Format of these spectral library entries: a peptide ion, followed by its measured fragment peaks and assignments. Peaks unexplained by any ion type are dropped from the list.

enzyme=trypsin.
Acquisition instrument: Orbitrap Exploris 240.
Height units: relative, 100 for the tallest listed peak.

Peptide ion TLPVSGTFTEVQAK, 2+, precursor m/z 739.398
	187.144   43 a2
	197.128   32 b2-H2O
	215.139   15 b2
	218.150   10 y2
	284.161   19 int(PVS)
	346.208   12 y3
	445.278   10 y4
	623.327   10 y12-H2O 2+
	632.332   28 y12 2+
	675.370   12 y6
	822.436   16 y7
	923.484   11 y8
	980.503   27 y9
	1049.532   10 y10-H2O
	1067.537   100 y10
	1166.607   21 y11
	1263.663   19 y12
How sure: 99%